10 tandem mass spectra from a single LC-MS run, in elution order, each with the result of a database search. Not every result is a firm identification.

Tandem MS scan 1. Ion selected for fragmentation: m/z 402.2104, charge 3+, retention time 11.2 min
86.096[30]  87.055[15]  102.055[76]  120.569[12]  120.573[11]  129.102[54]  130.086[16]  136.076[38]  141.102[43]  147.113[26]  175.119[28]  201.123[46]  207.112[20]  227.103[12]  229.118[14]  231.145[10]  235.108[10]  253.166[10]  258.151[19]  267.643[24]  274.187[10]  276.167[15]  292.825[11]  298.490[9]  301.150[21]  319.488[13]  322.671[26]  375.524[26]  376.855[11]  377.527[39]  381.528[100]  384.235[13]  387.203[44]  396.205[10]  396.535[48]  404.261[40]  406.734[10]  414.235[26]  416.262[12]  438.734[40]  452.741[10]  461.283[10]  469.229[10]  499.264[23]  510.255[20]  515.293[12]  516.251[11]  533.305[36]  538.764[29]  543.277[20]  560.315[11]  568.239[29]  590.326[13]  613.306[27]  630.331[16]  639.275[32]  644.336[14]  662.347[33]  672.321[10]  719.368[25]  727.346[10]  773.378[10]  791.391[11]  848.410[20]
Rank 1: KD[Carbamidomethyl]LEEETRK (prob. 0.45); alternatively K[Carbamidomethyl]DLEEETRK (prob. 0.20); alternatively [Carbamidomethyl]-KDLEEETRK (prob. 0.05)
Marked peaks, taking the likeliest candidate: {"86.096": "imm(L/I)", "102.055": "imm(E)", "129.102": "y1-18", "130.086": "y1-17", "147.113": "y1", "258.151": "y4-18^2+", "301.150": "b2", "322.671": "y5-18^2+", "396.535": "p-17^3+", "404.261": "y3", "414.235": "b3", "452.741": "y7^2+", "515.293": "y4-18", "533.305": "y4", "538.764": "y8^2+", "543.277": "b4", "644.336": "y5-18", "662.347": "y5", "672.321": "b5", "773.378": "y6-18", "791.391": "y6"}

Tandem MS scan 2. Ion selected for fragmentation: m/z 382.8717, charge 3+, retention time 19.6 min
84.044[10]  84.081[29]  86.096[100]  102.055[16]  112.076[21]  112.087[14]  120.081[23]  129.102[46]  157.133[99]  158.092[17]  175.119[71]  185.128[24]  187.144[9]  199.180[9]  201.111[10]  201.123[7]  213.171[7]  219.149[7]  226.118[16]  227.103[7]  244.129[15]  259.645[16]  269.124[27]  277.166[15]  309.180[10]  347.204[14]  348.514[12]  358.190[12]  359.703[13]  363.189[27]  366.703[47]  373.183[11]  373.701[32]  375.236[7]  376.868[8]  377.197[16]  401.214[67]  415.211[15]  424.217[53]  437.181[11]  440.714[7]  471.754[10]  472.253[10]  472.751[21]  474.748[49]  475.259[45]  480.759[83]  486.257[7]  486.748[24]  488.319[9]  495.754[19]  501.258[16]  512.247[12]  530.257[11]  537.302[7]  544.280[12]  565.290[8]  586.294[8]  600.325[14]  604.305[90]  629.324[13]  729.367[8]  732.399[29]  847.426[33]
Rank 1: [Acetyl]-RYRVEPER (prob. 0.85)
Molecular formula: C49H79N17O15; Theoretical neutral mass: 1145.5942 Da; Protein match: Condensin complex subunit 1 (dpy-28, Q9U2M1); Location: 562-569; Organism: Caenorhabditis elegans; Residues the ladder does not order: Y2-R3, P6-E7
Marked peaks: {"84.044": "imm(E-18)", "102.055": "imm(E)", "112.087": "imm(R-17)", "158.092": "y1-17", "175.119": "y1", "201.111": "y3^2+", "259.645": "b3^2+", "309.180": "b4^2+", "373.701": "b5^2+", "376.868": "p-18^3+", "377.197": "p-17^3+", "401.214": "y3", "474.748": "y7^2+", "486.748": "b7^2+", "501.258": "b3-17", "512.247": "y4-18", "530.257": "y4", "600.325": "b4-17", "629.324": "y5", "729.367": "b5-17"}

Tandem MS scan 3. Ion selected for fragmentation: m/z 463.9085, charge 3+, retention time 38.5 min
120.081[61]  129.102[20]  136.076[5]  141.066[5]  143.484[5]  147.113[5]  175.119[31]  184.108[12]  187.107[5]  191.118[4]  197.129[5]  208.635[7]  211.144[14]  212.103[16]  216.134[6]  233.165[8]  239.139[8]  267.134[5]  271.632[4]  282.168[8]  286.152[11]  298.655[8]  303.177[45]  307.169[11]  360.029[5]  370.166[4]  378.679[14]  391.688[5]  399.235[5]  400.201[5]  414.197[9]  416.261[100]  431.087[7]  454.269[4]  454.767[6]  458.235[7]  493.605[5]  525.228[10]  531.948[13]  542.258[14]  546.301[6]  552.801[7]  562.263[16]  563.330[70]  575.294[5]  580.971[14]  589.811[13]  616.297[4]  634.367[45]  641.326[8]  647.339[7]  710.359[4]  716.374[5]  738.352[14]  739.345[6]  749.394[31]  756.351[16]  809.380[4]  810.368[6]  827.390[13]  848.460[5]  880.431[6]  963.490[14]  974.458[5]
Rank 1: [Delta:H(2)C(2)]-ANSKDVDAFLQR (prob. 0.85)
Theoretical neutral mass: 1388.7048 Da; Protein match: Condensin complex subunit dpy-26 (dpy-26, G5EGE9); Location: 203-214; Organism: Caenorhabditis elegans; Residues the ladder does not order: A1-N2
Marked peaks: {"120.081": "imm(F)", "175.119": "y1", "184.108": "a2", "208.635": "y3^2+", "212.103": "b2", "216.134": "internal SK", "271.632": "b5^2+", "282.168": "y4^2+", "286.152": "y2-17", "303.177": "y2", "370.166": "b7-17^2+", "378.679": "b7^2+", "399.235": "y3-17", "414.197": "b8^2+", "416.261": "y3", "458.235": "p-17^3+", "525.228": "b5-17", "542.258": "b5", "546.301": "y9^2+", "563.330": "y4", "589.811": "y10^2+", "634.367": "y5", "641.326": "b6", "749.394": "y6", "756.351": "b7", "809.380": "b8-18", "810.368": "b8-17", "827.390": "b8", "848.460": "y7", "963.490": "y8", "974.458": "b9"}

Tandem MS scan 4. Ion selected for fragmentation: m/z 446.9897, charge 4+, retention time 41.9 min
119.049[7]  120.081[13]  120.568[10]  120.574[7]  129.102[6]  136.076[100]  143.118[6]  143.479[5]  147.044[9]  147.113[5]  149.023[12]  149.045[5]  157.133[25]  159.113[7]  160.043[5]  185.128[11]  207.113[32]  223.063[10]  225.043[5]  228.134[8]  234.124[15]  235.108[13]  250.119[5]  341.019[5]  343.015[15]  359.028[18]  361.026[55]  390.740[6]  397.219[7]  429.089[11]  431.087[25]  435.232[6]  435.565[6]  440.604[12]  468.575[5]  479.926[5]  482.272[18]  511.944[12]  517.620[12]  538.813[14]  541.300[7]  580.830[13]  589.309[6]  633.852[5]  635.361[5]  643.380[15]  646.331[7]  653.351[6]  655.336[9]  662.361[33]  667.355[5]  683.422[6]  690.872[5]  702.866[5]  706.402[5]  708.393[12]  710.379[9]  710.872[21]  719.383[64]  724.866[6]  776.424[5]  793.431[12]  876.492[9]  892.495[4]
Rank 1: YALNYQRPPLH[Carbamidomethyl]IDK (prob. 0.50); alternatively YALNYQRPPLHID[Carbamidomethyl]K (prob. 0.20)
Marked peaks, taking the likeliest candidate: {"129.102": "y1-18", "136.076": "imm(Y)", "147.113": "y1", "157.133": "internal AL-28", "185.128": "internal AL", "207.113": "a2", "228.134": "y5^3+", "235.108": "b2", "479.926": "y11^3+", "517.620": "y12^3+", "541.300": "y13^3+", "580.830": "y9^2+", "653.351": "y10-18^2+", "662.361": "y10^2+", "710.379": "y11-18^2+", "710.872": "y11-17^2+", "719.383": "y11^2+", "876.492": "y7"}

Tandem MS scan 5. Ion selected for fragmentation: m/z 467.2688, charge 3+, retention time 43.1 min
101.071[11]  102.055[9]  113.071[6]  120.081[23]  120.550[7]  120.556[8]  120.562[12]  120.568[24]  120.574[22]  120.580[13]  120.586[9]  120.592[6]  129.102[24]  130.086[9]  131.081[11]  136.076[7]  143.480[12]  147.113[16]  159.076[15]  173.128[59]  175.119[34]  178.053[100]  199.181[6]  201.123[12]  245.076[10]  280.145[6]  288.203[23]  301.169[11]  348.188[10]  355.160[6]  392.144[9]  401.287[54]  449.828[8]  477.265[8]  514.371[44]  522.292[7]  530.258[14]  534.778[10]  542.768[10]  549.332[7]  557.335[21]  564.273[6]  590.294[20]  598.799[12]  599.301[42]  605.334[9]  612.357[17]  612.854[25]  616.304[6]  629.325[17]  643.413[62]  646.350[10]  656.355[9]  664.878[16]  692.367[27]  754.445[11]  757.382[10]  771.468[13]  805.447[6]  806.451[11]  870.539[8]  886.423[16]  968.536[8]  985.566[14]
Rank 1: ASQKDVQELLLR (prob. 0.99)
Molecular formula: C60H106N18O20; Theoretical neutral mass: 1398.7831 Da; Protein match: Chromosome condensation protein dpy-27 (dpy-27, P48996); Location: 213-224; Organism: Caenorhabditis elegans; Specificity: one end was not made by the enzyme; Residues the ladder does not order: none
Marked peaks: {"101.071": "imm(Q)", "102.055": "imm(E)", "131.081": "a2", "159.076": "b2", "175.119": "y1", "288.203": "y2", "401.287": "y3", "514.371": "y4", "530.258": "b5", "557.335": "y9^2+", "612.357": "y10-18^2+", "612.854": "y10-17^2+", "629.325": "b6", "643.413": "y5", "664.878": "y11^2+", "754.445": "y6-17", "757.382": "b7", "771.468": "y6", "870.539": "y7", "886.423": "b8", "968.536": "y8-17", "985.566": "y8"}

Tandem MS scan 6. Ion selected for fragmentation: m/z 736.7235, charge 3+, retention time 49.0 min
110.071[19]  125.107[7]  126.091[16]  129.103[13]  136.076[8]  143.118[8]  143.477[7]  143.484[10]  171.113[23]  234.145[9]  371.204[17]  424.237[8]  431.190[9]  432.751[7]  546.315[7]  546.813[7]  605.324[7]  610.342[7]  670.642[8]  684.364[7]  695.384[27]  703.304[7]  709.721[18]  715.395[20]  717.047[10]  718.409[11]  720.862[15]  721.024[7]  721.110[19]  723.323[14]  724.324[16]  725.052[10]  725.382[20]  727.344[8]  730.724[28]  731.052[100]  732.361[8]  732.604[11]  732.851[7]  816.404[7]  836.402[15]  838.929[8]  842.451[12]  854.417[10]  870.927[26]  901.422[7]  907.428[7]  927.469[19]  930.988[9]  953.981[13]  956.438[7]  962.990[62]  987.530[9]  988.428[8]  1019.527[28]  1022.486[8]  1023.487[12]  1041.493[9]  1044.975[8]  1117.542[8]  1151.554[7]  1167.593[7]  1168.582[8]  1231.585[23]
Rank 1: [Acetyl]-KLALTASHINQM[Oxidation]FPNIHSK (prob. 0.70); alternatively K[Acetyl]LALTASHINQM[Oxidation]FPNIHSK (prob. 0.15)
Protein match: Condensin complex subunit dpy-26 (dpy-26, G5EGE9); Location: 958-976; Organism: Caenorhabditis elegans
Marked peaks, taking the likeliest candidate: {"110.071": "imm(H)", "129.103": "y1-18", "143.118": "a1", "171.113": "b1", "234.145": "y2", "371.204": "y3", "424.237": "b8-17^2+", "432.751": "b8^2+", "546.315": "b10^2+", "546.813": "b10^2+ M+1", "610.342": "b11^2+", "695.384": "y6", "715.395": "p-64^3+", "730.724": "p-18^3+", "731.052": "p-17^3+", "732.361": "y12-18^2+", "732.851": "y12-17^2+", "838.929": "y15-64^2+", "842.451": "y7", "870.927": "y15^2+", "927.469": "y16^2+", "930.988": "y17-64^2+", "953.981": "y17-18^2+", "962.990": "y17^2+", "987.530": "y18-64^2+", "1019.527": "y18^2+", "1117.542": "y9", "1167.593": "y10-64", "1231.585": "y10"}

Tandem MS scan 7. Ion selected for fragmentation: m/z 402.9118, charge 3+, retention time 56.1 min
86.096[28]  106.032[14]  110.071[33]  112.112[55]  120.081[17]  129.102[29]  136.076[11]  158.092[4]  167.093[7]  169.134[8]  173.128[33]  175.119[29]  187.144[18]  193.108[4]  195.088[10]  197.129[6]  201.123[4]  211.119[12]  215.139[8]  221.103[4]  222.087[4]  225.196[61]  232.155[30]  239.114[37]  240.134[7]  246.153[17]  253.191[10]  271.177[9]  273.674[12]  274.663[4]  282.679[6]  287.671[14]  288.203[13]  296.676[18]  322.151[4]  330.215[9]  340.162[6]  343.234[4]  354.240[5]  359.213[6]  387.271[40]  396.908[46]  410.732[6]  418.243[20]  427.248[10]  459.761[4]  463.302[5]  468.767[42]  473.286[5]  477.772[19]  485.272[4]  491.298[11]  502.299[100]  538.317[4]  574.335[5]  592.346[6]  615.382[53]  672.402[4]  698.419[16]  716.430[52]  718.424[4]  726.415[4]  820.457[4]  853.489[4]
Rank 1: [Delta:H(2)C(2)]-LITHTLDVIR (prob. 0.85)
Theoretical neutral mass: 1205.7132 Da; Protein match: Condensin complex subunit capg-1 (capg-1, G5EFJ4); Location: 434-443; Organism: Caenorhabditis elegans; Residues the ladder does not order: L1-I2
Marked peaks: {"86.096": "imm(L/I)", "110.071": "imm(H)", "112.112": "a1", "158.092": "y1-17", "175.119": "y1", "187.144": "internal IT-28", "197.129": "internal IT-18", "211.119": "internal TH-28", "215.139": "internal IT", "221.103": "internal TH-18", "225.196": "a2", "239.114": "internal TH", "246.153": "b4^2+", "253.191": "b2", "271.177": "y2-17", "287.671": "b5-18^2+", "288.203": "y2", "296.676": "b5^2+", "322.151": "internal THT-18", "340.162": "internal THT", "354.240": "b3", "387.271": "y3", "396.908": "p-18^3+", "410.732": "b7^2+", "418.243": "y7-18^2+", "427.248": "y7^2+", "463.302": "a4", "468.767": "y8-18^2+", "473.286": "b4-18", "477.772": "y8^2+", "485.272": "y4-17", "491.298": "b4", "502.299": "y4", "574.335": "b5-18", "592.346": "b5", "615.382": "y5", "698.419": "y6-18", "716.430": "y6", "820.457": "b7", "853.489": "y7"}

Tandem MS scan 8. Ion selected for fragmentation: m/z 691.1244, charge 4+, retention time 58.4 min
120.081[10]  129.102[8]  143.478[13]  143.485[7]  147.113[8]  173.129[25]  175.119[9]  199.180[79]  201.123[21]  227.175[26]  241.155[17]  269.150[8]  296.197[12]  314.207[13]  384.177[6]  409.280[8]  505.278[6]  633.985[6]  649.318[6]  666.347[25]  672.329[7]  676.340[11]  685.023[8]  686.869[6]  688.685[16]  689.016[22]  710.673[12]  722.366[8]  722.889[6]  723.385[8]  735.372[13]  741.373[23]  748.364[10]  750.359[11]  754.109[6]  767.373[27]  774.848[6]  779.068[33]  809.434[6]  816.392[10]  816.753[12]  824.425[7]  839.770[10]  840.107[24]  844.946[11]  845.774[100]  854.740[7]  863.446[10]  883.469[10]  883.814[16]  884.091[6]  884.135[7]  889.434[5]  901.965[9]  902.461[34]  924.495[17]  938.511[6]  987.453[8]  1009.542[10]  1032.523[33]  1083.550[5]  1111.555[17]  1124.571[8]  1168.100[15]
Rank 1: IISILGTPTKLENEQDAYS[Formyl]RPLFK (prob. 0.80)
Marked peaks: {"120.081": "imm(F)", "129.102": "y1-18", "147.113": "y1", "173.129": "internal IS-28", "199.180": "a2", "201.123": "internal IS", "227.175": "b2", "296.197": "b3-18", "314.207": "b3", "409.280": "b4-18", "505.278": "y8^2+", "686.869": "p-17^4+", "688.685": "y17^3+", "689.016": "y17^3+ M+1", "722.366": "y18^3+", "741.373": "y19^3+", "748.364": "y12^2+", "779.068": "y20^3+", "845.774": "y22^3+", "883.469": "y23^3+", "938.511": "y7", "1009.542": "y8", "1032.523": "y17^2+", "1111.555": "y19^2+", "1124.571": "y9", "1168.100": "y20^2+"}

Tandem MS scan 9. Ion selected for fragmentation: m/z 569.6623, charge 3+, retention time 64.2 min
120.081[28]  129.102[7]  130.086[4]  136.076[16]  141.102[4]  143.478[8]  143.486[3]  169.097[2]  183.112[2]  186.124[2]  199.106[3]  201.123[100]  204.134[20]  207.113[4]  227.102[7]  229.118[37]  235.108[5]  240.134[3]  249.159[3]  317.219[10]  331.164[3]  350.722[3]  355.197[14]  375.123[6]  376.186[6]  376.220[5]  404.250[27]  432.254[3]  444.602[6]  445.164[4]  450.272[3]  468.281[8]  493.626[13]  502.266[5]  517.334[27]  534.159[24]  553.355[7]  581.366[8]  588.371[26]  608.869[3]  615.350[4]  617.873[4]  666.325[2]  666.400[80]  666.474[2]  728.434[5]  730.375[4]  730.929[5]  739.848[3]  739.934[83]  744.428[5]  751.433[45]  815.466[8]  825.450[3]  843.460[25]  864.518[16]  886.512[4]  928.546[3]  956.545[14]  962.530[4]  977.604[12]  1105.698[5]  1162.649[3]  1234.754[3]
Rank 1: unidentified

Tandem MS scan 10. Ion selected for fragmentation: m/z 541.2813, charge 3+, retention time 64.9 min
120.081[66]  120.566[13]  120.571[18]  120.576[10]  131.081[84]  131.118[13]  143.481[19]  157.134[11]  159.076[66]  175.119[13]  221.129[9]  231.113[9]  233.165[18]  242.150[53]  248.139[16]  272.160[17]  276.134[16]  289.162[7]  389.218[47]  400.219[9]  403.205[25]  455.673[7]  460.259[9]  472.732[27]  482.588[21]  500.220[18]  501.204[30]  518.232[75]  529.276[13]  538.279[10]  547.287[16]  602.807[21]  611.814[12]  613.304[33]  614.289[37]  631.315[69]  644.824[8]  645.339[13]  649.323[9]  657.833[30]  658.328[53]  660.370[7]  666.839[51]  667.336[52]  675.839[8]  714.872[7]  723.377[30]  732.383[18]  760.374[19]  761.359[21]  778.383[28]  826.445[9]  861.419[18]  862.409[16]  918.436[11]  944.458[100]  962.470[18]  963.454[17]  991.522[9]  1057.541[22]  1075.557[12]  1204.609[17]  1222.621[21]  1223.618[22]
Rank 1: SAIQFLTT[Dehydrated]FLDNNR (prob. 0.85); alternatively SAIQFLT[Dehydrated]TFLDNNR (prob. 0.05)
Molecular formula: C73H112N20O22; Theoretical neutral mass: 1620.8260 Da; Protein match: Condensin complex subunit 1 (dpy-28, Q9U2M1); Location: 488-501; Organism: Caenorhabditis elegans; Residues the ladder does not order: S1-A2
Marked peaks, taking the likeliest candidate: {"120.081": "imm(F)", "131.081": "a2", "159.076": "b2", "175.119": "y1", "231.113": "internal T[Dehydrated]F", "242.150": "internal IQ", "248.139": "internal QF-28", "272.160": "b3", "276.134": "internal QF", "289.162": "y2", "389.218": "internal IQF", "400.219": "b4", "403.205": "y3", "472.732": "y8-18^2+", "500.220": "y4-18", "501.204": "y4-17", "518.232": "y4", "529.276": "b5-18", "538.279": "y9^2+", "547.287": "b5", "602.807": "y10-18^2+", "611.814": "y10^2+", "613.304": "y5-18", "614.289": "y5-17", "631.315": "y5", "660.370": "b6", "666.839": "y11-18^2+", "667.336": "y11-17^2+", "675.839": "y11^2+", "723.377": "y12-18^2+", "732.383": "y12^2+", "760.374": "y6-18", "761.359": "y6-17", "778.383": "y6", "826.445": "b8-18", "861.419": "y7", "944.458": "y8-18", "962.470": "y8", "991.522": "b9", "1057.541": "y9-18", "1075.557": "y9", "1204.609": "y10-18", "1222.621": "y10", "1223.618": "y10 M+1"}

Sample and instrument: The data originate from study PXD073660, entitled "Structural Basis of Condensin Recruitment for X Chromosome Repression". The sample analysed here came from Caenorhabditis elegans. Recorded for this sample: treatment: BS3 cross-linking; dose: 0.5 mM BS3; extract: in-gel trypsin digest of cross-linked bands. Proteolysis was carried out with trypsin. Instrument for these spectra: Orbitrap Ascend.